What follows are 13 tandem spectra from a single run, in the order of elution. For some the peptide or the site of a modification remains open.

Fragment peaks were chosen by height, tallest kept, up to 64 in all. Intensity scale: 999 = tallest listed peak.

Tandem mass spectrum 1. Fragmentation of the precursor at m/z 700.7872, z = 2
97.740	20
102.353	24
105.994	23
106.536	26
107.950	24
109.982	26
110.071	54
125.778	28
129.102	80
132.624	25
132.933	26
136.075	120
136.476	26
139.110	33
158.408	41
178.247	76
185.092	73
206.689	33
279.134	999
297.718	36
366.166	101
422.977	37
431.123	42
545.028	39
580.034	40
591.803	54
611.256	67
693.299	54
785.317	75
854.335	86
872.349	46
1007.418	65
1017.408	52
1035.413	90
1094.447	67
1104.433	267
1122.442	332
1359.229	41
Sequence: HGSGSGQSSSYSPY 90%
Fragment ions: 110.07 (Imm-H), 136.08 (Imm-Y), 185.09 (internal-SP), 279.13 (y(2)), 366.17 (y(3)), 611.26 (b(7)), 785.32 (b(9)), 854.34 (b(10)-H2O), 872.35 (b(10)), 1007.42 (a(11)), 1017.41 (b(11)-H2O), 1035.41 (b(11)), 1094.45 (a(12)), 1104.43 (b(12)-H2O), 1122.44 (b(12))

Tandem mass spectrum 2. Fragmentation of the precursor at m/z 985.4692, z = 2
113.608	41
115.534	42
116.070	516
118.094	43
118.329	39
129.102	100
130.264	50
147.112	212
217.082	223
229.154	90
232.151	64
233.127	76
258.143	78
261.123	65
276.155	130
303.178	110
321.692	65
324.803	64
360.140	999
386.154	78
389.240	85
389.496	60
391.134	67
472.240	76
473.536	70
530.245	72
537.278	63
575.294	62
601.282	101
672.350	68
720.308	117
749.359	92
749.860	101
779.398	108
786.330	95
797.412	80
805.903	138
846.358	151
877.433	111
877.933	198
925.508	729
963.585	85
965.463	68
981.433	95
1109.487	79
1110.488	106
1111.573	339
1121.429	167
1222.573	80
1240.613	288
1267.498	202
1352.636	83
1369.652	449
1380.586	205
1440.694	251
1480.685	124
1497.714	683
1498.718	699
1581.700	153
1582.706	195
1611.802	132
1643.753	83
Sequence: TDE[Methyl]LGAEEGEPRPADIEK 90%
Fragment ions: 129.10 (y(1)-H2O), 147.11 (y(1)), 217.08 (b(2)), 258.14 (y(2)-H2O), 276.16 (y(2)), 360.14 (b(3)), 389.24 (y(3)), 530.25 (b(5)), 537.28 (internal-PRPAD), 601.28 (b(6)), 672.35 (y(6)), 749.36 (y(14)^2+), 749.86 (y(14)^2+ 13C), 805.90 (y(15)^2+), 877.43 (y(16)^2+), 877.93 (y(16)^2+ 13C), 925.51 (y(8)), 1111.57 (y(10)), 1240.61 (y(11)), 1352.64 (y(12)-NH3), 1369.65 (y(12)), 1440.69 (y(13)), 1480.69 (y(14)-NH3), 1497.71 (y(14)), 1498.72 (y(14) 13C), 1581.70 (b(15)), 1582.71 (b(15) 13C)

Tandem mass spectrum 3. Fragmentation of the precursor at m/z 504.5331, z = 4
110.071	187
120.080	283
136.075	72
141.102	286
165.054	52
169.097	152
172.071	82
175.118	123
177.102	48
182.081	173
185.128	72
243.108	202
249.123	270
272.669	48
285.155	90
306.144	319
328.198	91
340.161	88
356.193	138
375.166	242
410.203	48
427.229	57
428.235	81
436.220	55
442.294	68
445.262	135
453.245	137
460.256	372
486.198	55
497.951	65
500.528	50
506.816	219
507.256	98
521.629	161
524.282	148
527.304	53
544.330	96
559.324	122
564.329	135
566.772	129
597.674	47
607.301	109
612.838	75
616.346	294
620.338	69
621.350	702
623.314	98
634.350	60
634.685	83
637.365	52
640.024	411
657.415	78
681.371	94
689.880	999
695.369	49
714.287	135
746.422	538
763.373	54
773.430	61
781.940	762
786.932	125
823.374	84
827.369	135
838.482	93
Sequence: PAGNIAIHNDELILVGGRR 99%
Fragment ions: 110.07 (Imm-H), 141.10 (a(2)), 169.10 (b(2)), 172.07 (internal-GN), 175.12 (y(1)), 185.13 (internal-IA), 243.11 (internal-AGN), 272.67 (y(5)^2+), 285.16 (internal-GNI), 340.16 (b(4)), 356.19 (internal-AGNI), 428.24 (y(4)-NH3), 436.22 (b(5)-NH3), 442.29 (y(8)^2+), 445.26 (y(4)), 453.25 (b(5)), 460.26 (y(12)^3+), 497.95 (y(13)^3+), 506.82 (y(9)^2+), 507.26 (b(6)-NH3), 521.63 (y(14)^3+), 524.28 (b(6)), 527.30 (y(5)-NH3), 544.33 (y(5)), 559.32 (y(15)^3+), 564.33 (y(10)^2+), 566.77 (b(11)^2+), 612.84 (y(11)-NH3^2+), 616.35 (y(17)^3+), 620.34 (b(7)-NH3), 621.35 (y(11)^2+), 623.31 (b(12)^2+), 637.37 (b(7)), 640.02 (y(18)^3+), 657.42 (y(6)), 681.37 (y(12)-NH3^2+), 689.88 (y(12)^2+), 746.42 (y(13)^2+), 773.43 (y(14)-NH3^2+), 781.94 (y(14)^2+), 838.48 (y(15)^2+)

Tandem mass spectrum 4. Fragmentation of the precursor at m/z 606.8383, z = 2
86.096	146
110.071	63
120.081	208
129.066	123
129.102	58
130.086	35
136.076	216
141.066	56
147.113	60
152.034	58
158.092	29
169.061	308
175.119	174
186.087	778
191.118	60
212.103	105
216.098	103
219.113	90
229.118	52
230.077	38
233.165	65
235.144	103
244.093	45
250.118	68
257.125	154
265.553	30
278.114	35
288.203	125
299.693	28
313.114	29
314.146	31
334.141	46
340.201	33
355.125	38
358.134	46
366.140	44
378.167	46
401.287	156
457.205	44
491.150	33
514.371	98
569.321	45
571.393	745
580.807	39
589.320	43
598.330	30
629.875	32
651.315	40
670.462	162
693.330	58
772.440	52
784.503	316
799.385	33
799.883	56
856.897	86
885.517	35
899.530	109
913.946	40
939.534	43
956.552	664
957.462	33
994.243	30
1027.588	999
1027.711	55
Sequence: GQAGDNVGLLLR 99%
Fragment ions: 86.10 (Imm-L/I), 129.07 (internal-AG), 158.09 (a(2)), 169.06 (b(2)-NH3), 175.12 (y(1)), 186.09 (b(2)), 230.08 (internal-DN), 244.09 (internal-AGD), 257.13 (b(3)), 288.20 (y(2)), 314.15 (b(4)), 358.13 (internal-AGDN), 401.29 (y(3)), 514.37 (y(4)), 569.32 (y(11)-H2O^2+), 571.39 (y(5)), 598.33 (precursor-NH3^2+), 670.46 (y(6)), 784.50 (y(7)), 899.53 (y(8)), 939.53 (y(9)-NH3), 956.55 (y(9)), 1027.59 (y(10))

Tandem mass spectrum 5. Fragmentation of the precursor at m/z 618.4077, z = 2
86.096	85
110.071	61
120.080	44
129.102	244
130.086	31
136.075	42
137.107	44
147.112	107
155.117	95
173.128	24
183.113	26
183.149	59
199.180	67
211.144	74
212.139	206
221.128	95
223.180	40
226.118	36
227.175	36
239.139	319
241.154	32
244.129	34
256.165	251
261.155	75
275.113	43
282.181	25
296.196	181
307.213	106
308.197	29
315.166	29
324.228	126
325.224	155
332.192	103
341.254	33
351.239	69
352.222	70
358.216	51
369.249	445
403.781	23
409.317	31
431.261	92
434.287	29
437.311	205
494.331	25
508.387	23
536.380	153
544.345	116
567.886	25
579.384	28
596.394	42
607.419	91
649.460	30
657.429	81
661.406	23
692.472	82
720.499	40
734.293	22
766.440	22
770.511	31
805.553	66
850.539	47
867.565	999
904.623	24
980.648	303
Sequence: [Delta:H(2)C(2)]-TKLPIILVANK 85% / another sequence or form 15%
Fragment ions: 86.10 (Imm-L/I), 129.10 (y(1)-H2O), 130.09 (y(1)-NH3), 147.11 (y(1)), 183.15 (internal-LP-CO), 199.18 (internal-II-CO), 211.14 (internal-LP), 227.18 (internal-II), 239.14 (b(2)-NH3), 244.13 (y(2)-NH3), 256.17 (b(2)), 261.16 (y(2)), 315.17 (y(3)-NH3), 324.23 (internal-LPI), 332.19 (y(3)), 341.25 (a(3)), 351.24 (b(3)-H2O), 352.22 (b(3)-NH3), 369.25 (b(3)), 431.26 (y(4)), 434.29 (y(8)^2+), 437.31 (internal-LPII), 536.38 (internal-PIILV), 544.35 (y(5)), 579.38 (b(5)), 607.42 (internal-PIILVA), 657.43 (y(6)), 692.47 (b(6)), 770.51 (y(7)), 805.55 (b(7)), 850.54 (y(8)-NH3), 867.57 (y(8)), 904.62 (b(8)), 980.65 (y(9))

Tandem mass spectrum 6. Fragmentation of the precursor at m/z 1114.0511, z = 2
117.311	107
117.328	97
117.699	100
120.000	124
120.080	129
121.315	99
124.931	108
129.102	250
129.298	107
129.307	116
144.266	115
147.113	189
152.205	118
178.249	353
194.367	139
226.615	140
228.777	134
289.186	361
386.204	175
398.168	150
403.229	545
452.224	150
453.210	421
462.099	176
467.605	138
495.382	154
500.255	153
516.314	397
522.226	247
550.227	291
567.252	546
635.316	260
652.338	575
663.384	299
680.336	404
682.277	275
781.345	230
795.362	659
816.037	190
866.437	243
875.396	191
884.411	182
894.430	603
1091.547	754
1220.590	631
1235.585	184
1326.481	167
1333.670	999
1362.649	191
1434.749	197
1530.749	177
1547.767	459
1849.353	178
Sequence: LGEH[Oxidation]NIDVLEGNEQFINAAK 70% / another sequence or form 30%
Fragment ions: 120.08 (Imm-F), 129.10 (y(1)-H2O), 147.11 (y(1)), 289.19 (y(3)), 386.20 (y(4)-NH3), 403.23 (y(4)), 453.21 (b(4)), 516.31 (y(5)), 550.23 (b(5)-NH3), 567.25 (b(5)), 652.34 (a(6)), 663.38 (y(6)), 680.34 (b(6)), 795.36 (b(7)), 866.44 (a(8)), 894.43 (b(8)), 1091.55 (y(10)), 1220.59 (y(11)), 1333.67 (y(12)), 1530.75 (y(14)-NH3), 1547.77 (y(14))

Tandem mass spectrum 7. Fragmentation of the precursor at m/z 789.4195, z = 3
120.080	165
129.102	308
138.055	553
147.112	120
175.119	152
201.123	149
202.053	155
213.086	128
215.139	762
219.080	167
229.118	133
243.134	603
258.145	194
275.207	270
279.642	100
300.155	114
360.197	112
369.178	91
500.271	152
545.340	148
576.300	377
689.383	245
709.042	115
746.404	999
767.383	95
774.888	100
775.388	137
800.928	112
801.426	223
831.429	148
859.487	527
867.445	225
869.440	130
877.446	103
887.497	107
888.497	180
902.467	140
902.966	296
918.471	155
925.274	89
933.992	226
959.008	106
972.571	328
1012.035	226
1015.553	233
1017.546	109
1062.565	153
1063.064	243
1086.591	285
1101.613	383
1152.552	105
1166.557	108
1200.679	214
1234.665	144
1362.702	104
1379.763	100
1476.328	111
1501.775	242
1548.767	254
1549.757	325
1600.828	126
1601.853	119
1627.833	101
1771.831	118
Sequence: IETGVIH[Oxidation]VGDEVELLGLGEDKK 75% / another sequence or form 25%
Fragment ions: 129.10 (y(1)-H2O), 147.11 (y(1)), 201.12 (internal-EV-CO), 215.14 (a(2)), 229.12 (internal-EV), 243.13 (b(2)), 258.15 (internal-TGV), 275.21 (y(2)), 300.16 (internal-LGE), 500.27 (b(5)), 576.30 (y(5)), 689.38 (y(6)), 746.40 (y(7)), 800.93 (y(15)^2+), 859.49 (y(8)), 877.45 (y(16)^2+), 933.99 (y(17)^2+), 972.57 (y(9)), 1012.04 (y(19)^2+), 1062.57 (y(20)^2+), 1063.06 (y(20)^2+ 13C), 1101.61 (y(10)), 1166.56 (b(11)), 1200.68 (y(11)), 1501.78 (y(14)), 1600.83 (y(15))

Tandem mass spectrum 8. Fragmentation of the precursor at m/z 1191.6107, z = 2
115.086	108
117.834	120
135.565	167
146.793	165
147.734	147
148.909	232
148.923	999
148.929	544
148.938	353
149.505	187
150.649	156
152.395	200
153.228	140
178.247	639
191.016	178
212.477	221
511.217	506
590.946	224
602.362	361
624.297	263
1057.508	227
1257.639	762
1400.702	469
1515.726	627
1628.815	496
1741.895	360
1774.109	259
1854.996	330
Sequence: QEGNVLLLDE[Methyl]PTNDIDVNTLR 40% / another sequence or form 60%
Fragment ions: 511.22 (b(5)-NH3), 602.36 (y(5)), 624.30 (b(6)-NH3), 1257.64 (y(11)), 1400.70 (y(12)), 1515.73 (y(13)), 1628.82 (y(14)), 1741.90 (y(15)), 1855.00 (y(16))

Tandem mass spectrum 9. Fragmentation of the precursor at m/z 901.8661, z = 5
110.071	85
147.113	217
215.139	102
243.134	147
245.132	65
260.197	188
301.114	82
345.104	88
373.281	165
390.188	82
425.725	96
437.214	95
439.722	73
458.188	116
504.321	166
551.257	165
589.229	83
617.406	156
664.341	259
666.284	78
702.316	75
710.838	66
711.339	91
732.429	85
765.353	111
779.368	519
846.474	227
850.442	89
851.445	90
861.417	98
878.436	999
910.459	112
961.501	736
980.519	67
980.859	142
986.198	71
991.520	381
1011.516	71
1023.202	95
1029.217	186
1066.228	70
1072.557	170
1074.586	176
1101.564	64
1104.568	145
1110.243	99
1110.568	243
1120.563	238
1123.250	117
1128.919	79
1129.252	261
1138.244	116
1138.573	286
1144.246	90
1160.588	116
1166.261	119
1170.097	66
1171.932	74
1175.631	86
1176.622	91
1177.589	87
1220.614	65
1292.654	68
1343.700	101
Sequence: LGEHNIDVLEGNEQFINAAK[Methyl]IITH[Oxidation]PNFNGNTLDNDIMLIK 25% / LGEHNIDVLEGNEQFINAAK[Methyl]IITHP[Oxidation]NFNGNTLDNDIMLIK 15% / another sequence or form 60%
Fragment ions (top candidate): 110.07 (Imm-H), 147.11 (y(1)), 215.14 (internal-IT), 243.13 (internal-LE), 245.13 (internal-IM), 260.20 (y(2)), 301.11 (internal-EGN), 345.10 (internal-DND), 373.28 (y(3)), 390.19 (b(7)^2+), 437.21 (b(4)), 439.72 (b(8)^2+), 458.19 (internal-LDND), 504.32 (y(4)), 551.26 (b(5)), 617.41 (y(5)), 664.34 (b(6)), 710.84 (b(13)^2+), 711.34 (b(13)^2+ 13C), 732.43 (y(6)), 779.37 (b(7)), 846.47 (y(7)), 850.44 (a(8)), 851.45 (a(8) 13C), 878.44 (b(8)), 961.50 (y(8)), 991.52 (b(9)), 1029.22 (y(27)^3+), 1074.59 (y(9)), 1110.24 (y(29)^3+), 1110.57 (y(29)^3+ 13C), 1120.56 (b(10)), 1129.25 (y(30)^3+), 1175.63 (y(10)), 1177.59 (b(11)), 1220.61 (b(33)^3+)

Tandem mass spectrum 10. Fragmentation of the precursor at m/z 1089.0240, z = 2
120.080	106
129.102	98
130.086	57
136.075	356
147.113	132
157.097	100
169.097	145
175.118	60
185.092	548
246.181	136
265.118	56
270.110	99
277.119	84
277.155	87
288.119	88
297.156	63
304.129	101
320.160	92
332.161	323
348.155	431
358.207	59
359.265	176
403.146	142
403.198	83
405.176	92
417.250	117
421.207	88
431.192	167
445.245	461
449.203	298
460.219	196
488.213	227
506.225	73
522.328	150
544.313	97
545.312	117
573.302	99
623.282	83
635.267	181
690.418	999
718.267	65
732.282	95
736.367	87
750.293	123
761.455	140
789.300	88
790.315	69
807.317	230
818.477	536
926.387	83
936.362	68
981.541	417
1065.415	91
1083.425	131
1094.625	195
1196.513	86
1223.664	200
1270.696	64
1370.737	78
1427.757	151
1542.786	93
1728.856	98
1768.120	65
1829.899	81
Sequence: [Delta:H(2)C(2)]-TGYTGEDGFELYGAPAYIVK 85% / another sequence or form 15%
Fragment ions: 120.08 (Imm-F), 129.10 (y(1)-H2O), 130.09 (y(1)-NH3), 136.08 (Imm-Y), 147.11 (y(1)), 157.10 (a(2)), 169.10 (internal-AP), 185.09 (b(2)), 246.18 (y(2)), 265.12 (internal-YT), 270.11 (internal-TGE-H2O), 277.12 (internal-FE), 277.16 (internal-LY), 288.12 (internal-TGE), 297.16 (internal-GAPA), 320.16 (a(3)), 332.16 (internal-PAY), 348.16 (b(3)), 359.27 (y(3)), 403.15 (internal-TGED), 403.20 (internal-APAY), 421.21 (a(4)), 431.19 (b(4)-H2O), 445.25 (internal-PAYI), 449.20 (b(4)), 488.21 (b(5)-H2O), 506.23 (b(5)), 522.33 (y(4)), 544.31 (internal-PAYIV), 635.27 (b(6)), 690.42 (y(6)), 732.28 (b(7)-H2O), 750.29 (b(7)), 761.46 (y(7)), 789.30 (b(8)-H2O), 807.32 (b(8)), 818.48 (y(8)), 981.54 (y(9)), 1065.42 (b(10)-H2O), 1083.43 (b(10)), 1094.63 (y(10)), 1196.51 (b(11)), 1223.66 (y(11)), 1370.74 (y(12)), 1427.76 (y(13)), 1542.79 (y(14)), 1728.86 (y(16)), 1829.90 (y(17))

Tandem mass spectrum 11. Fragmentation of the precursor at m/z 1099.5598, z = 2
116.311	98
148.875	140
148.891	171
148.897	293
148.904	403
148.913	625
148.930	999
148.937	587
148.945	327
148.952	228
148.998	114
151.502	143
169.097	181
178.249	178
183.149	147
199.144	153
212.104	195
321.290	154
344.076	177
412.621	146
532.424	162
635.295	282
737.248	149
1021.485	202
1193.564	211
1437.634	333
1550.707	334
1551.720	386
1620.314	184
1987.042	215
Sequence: NPPILILDEATSALDTESE[Methyl]R 20% / NPPILILDEATSALDTE[Methyl]SER 20% / another sequence or form 60%
Fragment ions (top candidate): 212.10 (b(2)), 635.30 (y(5)), 1021.49 (y(9)), 1193.56 (y(11)), 1437.63 (y(13)), 1550.71 (y(14)), 1551.72 (y(14) 13C), 1987.04 (y(18))

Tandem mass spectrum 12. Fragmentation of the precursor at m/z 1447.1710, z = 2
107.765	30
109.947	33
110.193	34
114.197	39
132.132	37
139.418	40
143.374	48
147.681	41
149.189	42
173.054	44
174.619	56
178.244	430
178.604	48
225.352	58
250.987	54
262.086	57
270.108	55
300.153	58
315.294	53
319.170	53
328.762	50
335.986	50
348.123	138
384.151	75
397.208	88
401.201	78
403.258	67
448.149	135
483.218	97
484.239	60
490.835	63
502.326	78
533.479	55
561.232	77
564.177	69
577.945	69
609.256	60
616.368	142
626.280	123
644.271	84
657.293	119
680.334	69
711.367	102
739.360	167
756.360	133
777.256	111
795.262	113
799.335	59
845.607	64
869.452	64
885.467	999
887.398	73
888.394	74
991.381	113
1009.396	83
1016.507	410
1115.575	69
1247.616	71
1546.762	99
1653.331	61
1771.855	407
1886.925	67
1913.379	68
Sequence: TMDC[Carbamidomethyl]TGEITLPEGIEMVMPGDNVE[Methyl]IK 40% / another sequence or form 60%
Fragment ions: 173.05 (internal-GD), 262.09 (internal-C[Carbamidomethyl]T), 270.11 (internal-PGD), 300.15 (internal-GEI), 348.12 (b(3)), 384.15 (internal-PGDN), 397.21 (internal-LPEG), 401.20 (internal-TGEI), 403.26 (y(3)), 448.15 (internal-C[Carbamidomethyl]TGE), 483.22 (internal-PGDNV), 502.33 (y(4)), 616.37 (y(5)), 626.28 (internal-PGDNVE[Methyl]), 657.29 (internal-PEGIEM), 777.26 (b(7)-H2O), 795.26 (b(7)), 885.47 (y(8)), 991.38 (b(9)-H2O), 1009.40 (b(9)), 1016.51 (y(9)), 1115.58 (y(10)), 1771.86 (y(16))

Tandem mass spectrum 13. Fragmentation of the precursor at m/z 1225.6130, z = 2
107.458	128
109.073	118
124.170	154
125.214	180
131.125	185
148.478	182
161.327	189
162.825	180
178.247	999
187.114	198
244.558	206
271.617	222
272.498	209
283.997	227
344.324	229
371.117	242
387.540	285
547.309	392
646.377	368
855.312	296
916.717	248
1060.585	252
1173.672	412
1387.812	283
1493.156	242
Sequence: TGDDAGDGTTTATILTQ[Deamidated]AIVTEGLK 55% / another sequence or form 45%
Fragment ions: 371.12 (b(4)-H2O), 547.31 (y(5)), 646.38 (y(6)), 1060.59 (y(10)), 1173.67 (y(11)), 1387.81 (y(13))

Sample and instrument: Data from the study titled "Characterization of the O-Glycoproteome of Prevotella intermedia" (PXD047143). The biological source of the sample is Prevotella intermedia ATCC 25611 = DSM 20706. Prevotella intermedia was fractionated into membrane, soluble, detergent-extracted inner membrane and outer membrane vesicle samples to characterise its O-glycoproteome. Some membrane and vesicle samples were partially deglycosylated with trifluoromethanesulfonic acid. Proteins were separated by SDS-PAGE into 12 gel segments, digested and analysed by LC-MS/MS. Recorded for this sample: strain: ATCC 25611. Peptides were produced with trypsin as the protease. Source instrument: Orbitrap Fusion Lumos.